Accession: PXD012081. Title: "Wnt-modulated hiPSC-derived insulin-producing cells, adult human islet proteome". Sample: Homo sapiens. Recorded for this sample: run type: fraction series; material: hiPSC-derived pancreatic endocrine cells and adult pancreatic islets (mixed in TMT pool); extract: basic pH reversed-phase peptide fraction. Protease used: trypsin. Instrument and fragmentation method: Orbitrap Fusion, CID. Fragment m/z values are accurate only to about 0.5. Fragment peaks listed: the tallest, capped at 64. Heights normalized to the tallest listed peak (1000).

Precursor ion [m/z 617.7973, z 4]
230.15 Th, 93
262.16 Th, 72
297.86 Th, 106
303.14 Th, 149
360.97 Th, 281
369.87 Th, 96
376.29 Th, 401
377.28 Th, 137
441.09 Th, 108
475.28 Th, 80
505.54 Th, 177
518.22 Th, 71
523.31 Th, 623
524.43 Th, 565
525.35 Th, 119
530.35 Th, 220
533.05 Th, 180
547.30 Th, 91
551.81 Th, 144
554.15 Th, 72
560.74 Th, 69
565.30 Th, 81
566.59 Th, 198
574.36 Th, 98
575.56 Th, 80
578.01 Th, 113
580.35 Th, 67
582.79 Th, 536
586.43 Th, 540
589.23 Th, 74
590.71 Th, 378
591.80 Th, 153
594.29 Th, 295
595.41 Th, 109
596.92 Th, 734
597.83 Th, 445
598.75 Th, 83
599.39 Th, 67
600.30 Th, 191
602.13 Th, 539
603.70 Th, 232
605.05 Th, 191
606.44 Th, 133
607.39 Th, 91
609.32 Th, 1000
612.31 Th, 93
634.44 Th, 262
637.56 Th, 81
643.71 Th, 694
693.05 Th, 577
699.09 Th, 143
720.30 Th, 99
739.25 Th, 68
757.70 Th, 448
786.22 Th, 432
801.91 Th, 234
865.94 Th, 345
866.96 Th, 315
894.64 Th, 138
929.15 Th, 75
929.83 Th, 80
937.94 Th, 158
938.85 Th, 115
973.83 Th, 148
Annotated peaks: y2(2+) = 262.16 | y3(2+) = 297.86 | y5(2+) = 369.87 | y1 = 376.29 | y1+i = 377.28 | y2 = 523.31 | b5(2+) = 533.05 | y3 = 594.29 | y3+i = 595.41 | b7(2+) = 693.05 | y5-18 = 720.30 | b8(2+) = 757.70 | b9(2+) = 786.22 | b10(2+) = 865.94 | b11(2+) = 894.64 | b12-18(2+) = 929.15 | b12(2+) = 937.94 | b13(2+) = 973.83
Candidate sequences:
1. [+229.1629]-K[+229.1629]SQDFC[+57.0215]C[+57.0215]EGC[+57.0215]GSAM[+15.9949]K[+229.1629], 99%
Modifications: a TMT 6/10/11-plex tag on the N-terminus, a TMT 6/10/11-plex tag on K1, carbamidomethylation on C6, carbamidomethylation on C7, carbamidomethylation on C10, oxidation on M14 and a TMT 6/10/11-plex tag on K15
Theoretical neutral mass: 2467.1573 Da
Backbone bonds with an ion: 9 of 14
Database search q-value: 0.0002
Taxon: Homo sapiens